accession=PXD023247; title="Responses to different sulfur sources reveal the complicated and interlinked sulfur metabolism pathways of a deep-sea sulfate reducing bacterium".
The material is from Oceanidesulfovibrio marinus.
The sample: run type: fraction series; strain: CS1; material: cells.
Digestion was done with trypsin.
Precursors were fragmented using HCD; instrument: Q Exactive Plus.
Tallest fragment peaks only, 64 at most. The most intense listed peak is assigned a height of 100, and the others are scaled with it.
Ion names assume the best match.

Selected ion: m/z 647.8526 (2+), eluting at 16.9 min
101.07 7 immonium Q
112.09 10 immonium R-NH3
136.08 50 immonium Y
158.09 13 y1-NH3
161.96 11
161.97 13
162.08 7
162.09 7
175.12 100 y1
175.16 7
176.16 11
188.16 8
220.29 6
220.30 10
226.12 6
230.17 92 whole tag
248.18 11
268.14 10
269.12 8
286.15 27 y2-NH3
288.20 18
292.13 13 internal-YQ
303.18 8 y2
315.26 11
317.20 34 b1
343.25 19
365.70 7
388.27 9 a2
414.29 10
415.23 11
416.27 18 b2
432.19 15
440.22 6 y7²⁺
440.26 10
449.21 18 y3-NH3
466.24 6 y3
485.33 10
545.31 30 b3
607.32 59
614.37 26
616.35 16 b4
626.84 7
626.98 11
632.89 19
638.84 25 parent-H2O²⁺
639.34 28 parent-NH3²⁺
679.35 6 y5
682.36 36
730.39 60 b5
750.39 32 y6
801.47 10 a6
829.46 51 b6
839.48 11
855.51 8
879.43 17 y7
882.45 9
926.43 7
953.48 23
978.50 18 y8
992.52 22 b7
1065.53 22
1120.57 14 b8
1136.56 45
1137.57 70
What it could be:
1. [TMT6plex]-SVEANVYQR: 99%
Modifications: a TMT 6/10/11-plex tag on the N-terminus; Elemental formula: C53[13C]4H92N15[15N]O18; Precursor mass error: +2.0 ppm; Bonds covered: 8 of 8; Source protein: MmgE/PrpD family protein (DQK91_02570, A0A6P1ZNL8); Protein's organism: Oceanidesulfovibrio marinus; Measured neutral mass: 1293.691 Da